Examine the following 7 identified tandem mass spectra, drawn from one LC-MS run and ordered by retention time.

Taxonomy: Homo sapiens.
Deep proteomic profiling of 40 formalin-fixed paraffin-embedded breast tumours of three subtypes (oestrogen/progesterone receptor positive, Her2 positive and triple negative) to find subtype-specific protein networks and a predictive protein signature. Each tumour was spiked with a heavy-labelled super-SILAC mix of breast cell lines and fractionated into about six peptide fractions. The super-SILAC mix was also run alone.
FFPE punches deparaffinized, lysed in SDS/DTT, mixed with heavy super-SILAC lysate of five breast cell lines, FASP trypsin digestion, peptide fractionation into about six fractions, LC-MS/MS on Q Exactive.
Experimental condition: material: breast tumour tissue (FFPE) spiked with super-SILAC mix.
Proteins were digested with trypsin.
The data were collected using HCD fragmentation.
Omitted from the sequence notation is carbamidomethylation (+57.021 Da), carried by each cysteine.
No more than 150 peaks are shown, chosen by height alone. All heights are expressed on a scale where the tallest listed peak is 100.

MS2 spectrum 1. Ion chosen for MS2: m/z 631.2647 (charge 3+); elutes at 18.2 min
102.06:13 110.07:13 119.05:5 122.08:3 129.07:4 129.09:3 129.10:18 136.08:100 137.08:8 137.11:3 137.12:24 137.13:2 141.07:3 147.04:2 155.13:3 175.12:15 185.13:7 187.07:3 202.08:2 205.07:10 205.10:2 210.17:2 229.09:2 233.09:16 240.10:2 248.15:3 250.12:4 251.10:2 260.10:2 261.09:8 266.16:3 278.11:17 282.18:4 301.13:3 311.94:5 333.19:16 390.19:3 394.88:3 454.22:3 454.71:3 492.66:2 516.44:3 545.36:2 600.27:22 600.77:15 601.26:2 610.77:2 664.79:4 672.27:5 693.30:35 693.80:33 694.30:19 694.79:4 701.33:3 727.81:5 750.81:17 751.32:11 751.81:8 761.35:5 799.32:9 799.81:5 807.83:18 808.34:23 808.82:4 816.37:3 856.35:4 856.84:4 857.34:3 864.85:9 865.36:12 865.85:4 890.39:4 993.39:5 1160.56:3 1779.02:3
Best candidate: YNNN[Deamidated]GEYEESSRDASR, 99%
What each peak is: Y immonium = 136.08, y12++ = 693.30, y12++ isotope = 693.80, y14++ isotope = 808.34, y10++ = 600.27, y12++ 2nd isotope = 694.30, y14++ = 807.83, y13++ = 750.81, b2 = 278.11, y3 = 333.19, y10++ isotope = 600.77, y1 = 175.12, E immonium = 102.06, y15++ isotope = 865.36, y13++ isotope = 751.32, y15++ = 864.85, y14-NH3++ = 799.32, b2-NH3 = 261.09, Y immonium isotope = 137.08, y7-NH3 = 761.35, y11++ = 664.79, y15-NH3++ = 856.35, y15++ 2nd isotope = 865.85, y8-NH3 = 890.39, a2 = 250.12, int. GE = 187.07, y8++ = 454.22, b2-H2O = 260.10, int. NN = 229.09

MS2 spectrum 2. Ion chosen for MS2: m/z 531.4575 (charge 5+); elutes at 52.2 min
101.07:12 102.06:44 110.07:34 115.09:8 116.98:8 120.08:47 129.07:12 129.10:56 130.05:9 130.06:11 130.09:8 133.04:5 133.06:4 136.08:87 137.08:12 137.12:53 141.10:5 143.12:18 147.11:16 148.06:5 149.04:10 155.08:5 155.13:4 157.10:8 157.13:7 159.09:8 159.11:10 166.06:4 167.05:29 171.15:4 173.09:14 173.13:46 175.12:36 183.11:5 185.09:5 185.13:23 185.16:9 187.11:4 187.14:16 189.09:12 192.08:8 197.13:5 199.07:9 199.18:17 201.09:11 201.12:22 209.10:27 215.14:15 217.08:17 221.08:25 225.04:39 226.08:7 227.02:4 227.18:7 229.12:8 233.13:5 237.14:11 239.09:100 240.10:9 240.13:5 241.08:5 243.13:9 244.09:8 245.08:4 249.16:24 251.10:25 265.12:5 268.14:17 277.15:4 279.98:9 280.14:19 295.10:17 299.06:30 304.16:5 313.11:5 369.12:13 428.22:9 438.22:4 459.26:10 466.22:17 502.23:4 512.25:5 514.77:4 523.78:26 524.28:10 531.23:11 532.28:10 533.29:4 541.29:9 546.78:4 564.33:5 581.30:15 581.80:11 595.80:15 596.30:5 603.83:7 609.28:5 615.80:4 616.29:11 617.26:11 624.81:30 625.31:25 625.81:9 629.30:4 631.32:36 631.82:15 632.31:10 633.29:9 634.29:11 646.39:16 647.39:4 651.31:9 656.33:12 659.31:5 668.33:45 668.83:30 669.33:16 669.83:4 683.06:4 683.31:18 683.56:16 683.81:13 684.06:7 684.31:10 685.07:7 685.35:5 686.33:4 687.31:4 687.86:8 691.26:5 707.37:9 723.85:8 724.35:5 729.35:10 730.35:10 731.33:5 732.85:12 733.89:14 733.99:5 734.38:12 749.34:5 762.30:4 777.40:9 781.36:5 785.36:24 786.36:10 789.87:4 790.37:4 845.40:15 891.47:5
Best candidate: QKDFDIAEQNESSDEESLRKER, 90%
What each peak is: b2-H2O++ = 120.08, y11++ = 668.33, E immonium = 102.06, y1 = 175.12, y10++ = 624.81, y11++ isotope = 668.83, y8++ = 523.78, y10++ isotope = 625.31, y14-NH3++ = 845.40, y9++ = 581.30, a1 = 101.07, y12++ = 732.85, y9++ isotope = 581.80, b5-NH3 = 617.26, b5 = 634.29, y7++ = 459.26, b6-H2O = 729.35, y10++ 2nd isotope = 625.81, y12-H2O++ = 723.85, y2 = 304.16, y13-NH3++ = 781.36, y12-H2O++ isotope = 724.35, b2-NH3 = 240.13, y13++ isotope = 790.37, b4-NH3 = 502.23, y8-H2O++ = 514.77, y13++ = 789.87, y10-H2O++ = 615.80

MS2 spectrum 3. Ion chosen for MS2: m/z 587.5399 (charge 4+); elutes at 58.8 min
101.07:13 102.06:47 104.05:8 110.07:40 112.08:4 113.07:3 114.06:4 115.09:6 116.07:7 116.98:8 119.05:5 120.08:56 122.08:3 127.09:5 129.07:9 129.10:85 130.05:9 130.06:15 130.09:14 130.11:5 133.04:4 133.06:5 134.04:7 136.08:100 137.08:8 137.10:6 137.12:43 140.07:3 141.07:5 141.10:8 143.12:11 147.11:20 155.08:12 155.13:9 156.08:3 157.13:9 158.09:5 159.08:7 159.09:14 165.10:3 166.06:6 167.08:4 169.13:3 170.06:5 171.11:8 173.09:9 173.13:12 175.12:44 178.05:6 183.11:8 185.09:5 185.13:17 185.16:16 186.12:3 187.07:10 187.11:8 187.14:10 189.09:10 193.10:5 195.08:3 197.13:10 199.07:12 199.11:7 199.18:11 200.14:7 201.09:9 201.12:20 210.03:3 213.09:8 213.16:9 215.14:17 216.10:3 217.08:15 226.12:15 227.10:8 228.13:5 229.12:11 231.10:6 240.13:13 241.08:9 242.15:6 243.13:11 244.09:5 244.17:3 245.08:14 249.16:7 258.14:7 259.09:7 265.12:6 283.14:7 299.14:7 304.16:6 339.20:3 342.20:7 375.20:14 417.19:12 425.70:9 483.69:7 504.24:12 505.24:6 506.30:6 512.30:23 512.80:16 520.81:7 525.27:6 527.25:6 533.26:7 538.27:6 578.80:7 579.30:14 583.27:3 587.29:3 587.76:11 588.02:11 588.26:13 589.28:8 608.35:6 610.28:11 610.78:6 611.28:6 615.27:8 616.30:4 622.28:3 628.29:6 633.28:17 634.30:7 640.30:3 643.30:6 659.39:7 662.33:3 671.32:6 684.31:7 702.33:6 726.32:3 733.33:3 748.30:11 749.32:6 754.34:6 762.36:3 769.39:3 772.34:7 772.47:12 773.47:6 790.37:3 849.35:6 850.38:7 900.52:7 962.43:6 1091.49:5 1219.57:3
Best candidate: EAKSETSGPQIKELTDEEAER, 90%
What each peak is: a1 = 102.06, y1 = 175.12, y5 = 633.28, y3 = 375.20, Q immonium = 101.07, y4 = 504.24, y6 = 748.30, b2 = 201.09, a2 = 173.09, y5-H2O = 615.27, b8-H2O = 772.34, y2 = 304.16, b6-H2O = 628.29, y7 = 849.35, b5-H2O = 527.25, y8 = 962.43, y4 isotope = 505.24, y9 = 1091.49, y1-NH3 = 158.09, a8 = 762.36, p-NH3++++ = 583.27, b7 = 733.33, b8 = 790.37, y10 = 1219.57

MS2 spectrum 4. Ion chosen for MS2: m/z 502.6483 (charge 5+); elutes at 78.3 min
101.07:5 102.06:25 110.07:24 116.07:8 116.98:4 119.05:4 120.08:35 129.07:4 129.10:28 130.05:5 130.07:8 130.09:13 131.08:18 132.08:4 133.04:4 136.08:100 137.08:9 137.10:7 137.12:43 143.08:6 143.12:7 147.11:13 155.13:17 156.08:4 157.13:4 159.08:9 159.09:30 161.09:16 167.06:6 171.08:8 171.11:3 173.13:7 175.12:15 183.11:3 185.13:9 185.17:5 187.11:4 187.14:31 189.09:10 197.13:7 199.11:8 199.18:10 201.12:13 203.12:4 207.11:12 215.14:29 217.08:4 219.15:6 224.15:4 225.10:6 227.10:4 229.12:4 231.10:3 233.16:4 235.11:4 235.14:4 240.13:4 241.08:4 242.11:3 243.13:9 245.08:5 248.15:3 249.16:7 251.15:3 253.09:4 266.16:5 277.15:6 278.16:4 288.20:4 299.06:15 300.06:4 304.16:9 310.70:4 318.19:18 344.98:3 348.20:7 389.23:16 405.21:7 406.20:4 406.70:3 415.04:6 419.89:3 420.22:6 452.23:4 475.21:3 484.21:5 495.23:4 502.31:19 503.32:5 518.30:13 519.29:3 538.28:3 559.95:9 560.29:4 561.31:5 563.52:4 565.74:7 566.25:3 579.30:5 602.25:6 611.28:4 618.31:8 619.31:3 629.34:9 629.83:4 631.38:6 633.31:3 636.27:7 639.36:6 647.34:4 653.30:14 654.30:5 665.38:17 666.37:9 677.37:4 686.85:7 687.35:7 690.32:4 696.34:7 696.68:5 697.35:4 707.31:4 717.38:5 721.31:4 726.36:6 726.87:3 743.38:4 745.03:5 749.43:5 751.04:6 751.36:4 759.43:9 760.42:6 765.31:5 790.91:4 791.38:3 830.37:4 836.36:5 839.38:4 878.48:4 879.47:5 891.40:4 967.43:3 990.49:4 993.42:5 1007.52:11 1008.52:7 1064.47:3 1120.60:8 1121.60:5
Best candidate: TSAYSRNDELN[Deamidated]HLEEEGRFLK, 85% / TSAYSRN[Deamidated]DELNHLEEEGRFLK, 10%
Too few site-determining ions to place the modification firmly.
What each peak is (best match): Y immonium = 136.08, F immonium = 120.08, y1-H2O = 129.10, E immonium = 102.06, H immonium = 110.07, a2 = 161.09, y1 = 147.11, y1-NH3 = 130.09, y8 = 1007.52, b2 = 189.09, y10++ = 629.34, Y immonium isotope = 137.08, b2-H2O = 171.08, y9 = 1120.60, y11++ isotope = 687.35, y11++ = 686.85, y8 isotope = 1008.52, y17+++ = 696.34, y6 = 749.43, y17+++ isotope = 696.68, y9 isotope = 1121.60, y5++ = 310.70, y7 = 878.48, y8-NH3 = 990.49, y12++ = 743.38, y10+++ = 419.89, b3-H2O = 242.11

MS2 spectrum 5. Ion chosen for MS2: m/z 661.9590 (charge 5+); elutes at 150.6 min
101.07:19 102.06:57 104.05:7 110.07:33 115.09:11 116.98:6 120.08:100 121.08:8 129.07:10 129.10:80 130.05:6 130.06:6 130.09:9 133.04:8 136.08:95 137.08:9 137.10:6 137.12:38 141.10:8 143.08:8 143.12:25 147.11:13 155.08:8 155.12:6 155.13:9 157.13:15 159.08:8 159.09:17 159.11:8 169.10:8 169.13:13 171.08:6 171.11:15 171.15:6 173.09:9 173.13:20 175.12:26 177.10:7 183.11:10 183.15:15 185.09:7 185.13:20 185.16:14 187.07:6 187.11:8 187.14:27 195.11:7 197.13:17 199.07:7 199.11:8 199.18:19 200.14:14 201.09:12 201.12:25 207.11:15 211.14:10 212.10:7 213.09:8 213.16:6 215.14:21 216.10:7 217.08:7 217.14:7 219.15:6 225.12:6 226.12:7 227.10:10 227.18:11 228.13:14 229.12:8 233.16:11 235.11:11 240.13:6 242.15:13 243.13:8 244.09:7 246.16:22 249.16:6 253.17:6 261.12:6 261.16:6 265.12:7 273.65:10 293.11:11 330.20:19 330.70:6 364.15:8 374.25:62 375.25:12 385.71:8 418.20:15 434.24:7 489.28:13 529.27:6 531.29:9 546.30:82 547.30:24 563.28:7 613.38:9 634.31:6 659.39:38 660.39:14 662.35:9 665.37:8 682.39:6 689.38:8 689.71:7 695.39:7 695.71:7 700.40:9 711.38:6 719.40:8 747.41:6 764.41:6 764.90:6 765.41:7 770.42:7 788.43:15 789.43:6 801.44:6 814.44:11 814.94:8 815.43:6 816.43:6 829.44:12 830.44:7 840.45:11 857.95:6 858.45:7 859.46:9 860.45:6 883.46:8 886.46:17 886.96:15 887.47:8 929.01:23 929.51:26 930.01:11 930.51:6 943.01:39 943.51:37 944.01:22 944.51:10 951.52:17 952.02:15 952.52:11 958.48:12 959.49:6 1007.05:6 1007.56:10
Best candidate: LRITESEEVVSREVSGIKAAYEAELGDARK, 99%
What each peak is: Y immonium = 136.08, y5 = 546.30, y1-H2O = 129.10, y3 = 374.25, E immonium = 102.06, b17++ = 943.01, y6 = 659.39, b17++ isotope = 943.51, y5 isotope = 547.30, b17++ 2nd isotope = 944.01, y6++ = 330.20, b16++ = 886.46, y7 = 788.43, b16++ isotope = 886.96, y6 isotope = 660.39, y1 = 147.11, y4 = 489.28, b7 = 829.44, y3 isotope = 375.25, b8 = 958.48, b14++ = 814.44, y5++ = 273.65, b17++ 3rd isotope = 944.51, b18++ isotope = 1007.56, y15+++ = 531.29, y8 = 859.46, Y immonium isotope = 137.08, b6 = 700.40, y1-NH3 = 130.09, b16++ 2nd isotope = 887.47, int. AYE = 364.15, b14++ isotope = 814.94, y7-H2O++ = 385.71, int. GDA = 244.09, b15++ isotope = 858.45, b19+++ = 695.39, b13++ isotope = 765.41, y7-H2O = 770.42, b7 isotope = 830.44, int. KAAY = 434.24, b18++ = 1007.05, b14++ 2nd isotope = 815.43, b6-H2O = 682.39, y7 isotope = 789.43, b2-NH3 = 253.17, y6++ isotope = 330.70, b8 isotope = 959.49, y13++ = 711.38, b13++ = 764.90, b15++ = 857.95

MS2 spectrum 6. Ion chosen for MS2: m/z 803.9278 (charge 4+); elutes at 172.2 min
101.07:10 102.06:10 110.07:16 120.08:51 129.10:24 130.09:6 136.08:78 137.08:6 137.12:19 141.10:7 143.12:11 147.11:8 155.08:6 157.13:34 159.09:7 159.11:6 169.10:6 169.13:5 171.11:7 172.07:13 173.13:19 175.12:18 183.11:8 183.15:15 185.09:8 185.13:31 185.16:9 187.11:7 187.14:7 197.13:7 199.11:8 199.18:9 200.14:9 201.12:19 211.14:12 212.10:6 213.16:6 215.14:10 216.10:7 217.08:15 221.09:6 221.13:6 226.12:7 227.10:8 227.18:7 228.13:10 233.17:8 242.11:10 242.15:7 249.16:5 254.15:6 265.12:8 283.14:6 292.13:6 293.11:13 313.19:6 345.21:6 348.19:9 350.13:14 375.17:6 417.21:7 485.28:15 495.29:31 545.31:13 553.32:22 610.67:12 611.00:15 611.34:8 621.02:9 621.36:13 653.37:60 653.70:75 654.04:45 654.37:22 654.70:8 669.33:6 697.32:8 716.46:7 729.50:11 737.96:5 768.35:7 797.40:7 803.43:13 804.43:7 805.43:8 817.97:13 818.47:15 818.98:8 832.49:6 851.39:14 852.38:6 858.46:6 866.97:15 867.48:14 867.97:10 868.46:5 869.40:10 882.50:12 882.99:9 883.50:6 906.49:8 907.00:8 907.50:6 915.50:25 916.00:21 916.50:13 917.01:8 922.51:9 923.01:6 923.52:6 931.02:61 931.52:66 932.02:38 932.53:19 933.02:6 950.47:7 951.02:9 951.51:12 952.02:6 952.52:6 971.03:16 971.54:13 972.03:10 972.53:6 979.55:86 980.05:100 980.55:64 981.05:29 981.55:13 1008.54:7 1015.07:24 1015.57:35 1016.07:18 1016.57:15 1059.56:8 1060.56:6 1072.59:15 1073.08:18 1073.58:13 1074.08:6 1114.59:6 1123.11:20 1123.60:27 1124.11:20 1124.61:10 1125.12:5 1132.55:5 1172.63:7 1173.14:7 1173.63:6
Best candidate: ALYEGYATVTDAPPECFLTLRDTVLLRK, 99%
What each peak is: y16++ isotope = 980.05, y16++ = 979.55, Y immonium = 136.08, y16+++ isotope = 653.70, y15++ isotope = 931.52, y16++ 2nd isotope = 980.55, y15++ = 931.02, y16+++ = 653.37, F immonium = 120.08, y16+++ 2nd isotope = 654.04, y15++ 2nd isotope = 932.02, y17++ isotope = 1015.57, a2 = 157.13, b2 = 185.13, y16++ 3rd isotope = 981.05, y19++ isotope = 1123.60, y1-H2O = 129.10, y17++ = 1015.07, y16+++ 3rd isotope = 654.37, y19++ 2nd isotope = 1124.11, y19++ = 1123.11, int. TV = 201.12, y15++ 3rd isotope = 932.53, int. TV-CO = 173.13, y17++ 2nd isotope = 1016.07, y18++ isotope = 1073.08, y16-NH3++ = 971.03, y18++ = 1072.59, int. TD = 217.08, y17++ 3rd isotope = 1016.57, y13++ isotope = 818.47, b8-H2O = 851.39, int. YEG = 350.13, y18++ 2nd isotope = 1073.58, int. YE = 293.11, y16-NH3++ isotope = 971.54, y15+++ isotope = 621.36, y13++ = 817.97, y14++ = 882.50, y6 = 729.50, y19++ 3rd isotope = 1124.61, E immonium = 102.06, int. LT = 215.14, b8 = 869.40, y3-NH3++ = 200.14, int. VL-CO = 185.16, y15-NH3++ = 922.51, int. LL-CO = 199.18, y15+++ = 621.02, b3 = 348.19, int. PE = 227.10, int. PE-CO = 199.11, y13++ 2nd isotope = 818.98, int. TV-H2O = 183.11, int. YE-CO = 265.12, y1 = 147.11, b6 = 697.32, int. LL = 227.18, y20++ = 1172.63, b9-H2O = 950.47, b7 = 768.35, int. AP-CO = 141.10, y20++ isotope = 1173.14, int. LT-H2O = 197.13, int. LT-CO = 187.14, Y immonium isotope = 137.08, a6 = 669.33, int. GYA = 292.13, y18++ 3rd isotope = 1074.08, y19-NH3++ = 1114.59, y15-NH3++ isotope = 923.01, y20++ 2nd isotope = 1173.63, int. AP = 169.10, y1-NH3 = 130.09, int. GY = 221.09, int. VL = 213.16, y12++ = 737.96

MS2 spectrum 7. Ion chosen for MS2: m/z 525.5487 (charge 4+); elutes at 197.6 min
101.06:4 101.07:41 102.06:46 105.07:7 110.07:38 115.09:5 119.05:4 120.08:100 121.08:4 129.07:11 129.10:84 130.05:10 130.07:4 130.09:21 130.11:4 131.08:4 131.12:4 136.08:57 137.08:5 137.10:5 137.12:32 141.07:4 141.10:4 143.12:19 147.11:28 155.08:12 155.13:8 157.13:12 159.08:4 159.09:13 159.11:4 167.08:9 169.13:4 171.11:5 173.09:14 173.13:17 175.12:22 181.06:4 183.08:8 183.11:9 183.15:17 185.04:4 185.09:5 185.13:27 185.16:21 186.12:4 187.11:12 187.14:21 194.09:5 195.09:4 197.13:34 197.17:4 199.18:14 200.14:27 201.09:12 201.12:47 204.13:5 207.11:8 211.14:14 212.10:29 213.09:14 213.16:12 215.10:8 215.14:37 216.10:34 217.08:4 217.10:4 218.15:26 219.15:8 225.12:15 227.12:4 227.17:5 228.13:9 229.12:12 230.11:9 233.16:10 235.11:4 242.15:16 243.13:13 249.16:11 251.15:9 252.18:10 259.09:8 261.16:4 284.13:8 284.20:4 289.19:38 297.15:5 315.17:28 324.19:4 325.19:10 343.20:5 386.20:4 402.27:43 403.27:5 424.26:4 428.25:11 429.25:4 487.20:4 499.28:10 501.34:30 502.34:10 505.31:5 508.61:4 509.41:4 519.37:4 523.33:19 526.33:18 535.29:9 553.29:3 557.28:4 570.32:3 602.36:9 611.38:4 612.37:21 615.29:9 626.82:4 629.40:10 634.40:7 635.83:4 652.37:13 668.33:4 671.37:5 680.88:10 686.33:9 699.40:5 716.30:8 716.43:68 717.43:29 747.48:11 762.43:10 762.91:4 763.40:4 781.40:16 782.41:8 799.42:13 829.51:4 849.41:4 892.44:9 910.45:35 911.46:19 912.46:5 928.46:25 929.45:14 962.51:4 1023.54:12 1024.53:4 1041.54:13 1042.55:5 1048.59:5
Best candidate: ELAKVEEEIQTLSQVLAAK, 99%
What each peak is: y1-H2O = 129.10, y7 = 716.43, y2-NH3 = 201.12, a1 = 102.06, y4 = 402.27, Q immonium = 101.07, y3 = 289.19, a2 = 215.14, b8-H2O = 910.45, y5 = 501.34, y7 isotope = 717.43, int. SQV = 315.17, y1 = 147.11, y2-H2O = 200.14, y2 = 218.15, b8 = 928.46, y6-NH3 = 612.37, y1-NH3 = 130.09, b8-H2O isotope = 911.46, b7-H2O = 781.40, b2-H2O = 225.12, b7 = 799.42, b2 = 243.13, b9 = 1041.54, b9-H2O = 1023.54, int. AKVE = 428.25, y5 isotope = 502.34, y6 = 629.40, int. IQT-H2O = 325.19, b7-H2O isotope = 782.41, y2 isotope = 219.15, b9 isotope = 1042.55, y4 isotope = 403.27, int. SQV-H2O = 297.15, int. IQT = 343.20, b8-H2O 2nd isotope = 912.46, y7-NH3 = 699.40, b11-H2O++ = 626.82, y8 = 829.51, b4-H2O = 424.26, int. AKVE isotope = 429.25, b11++ = 635.83, int. VEEE = 487.20, int. VLA = 284.20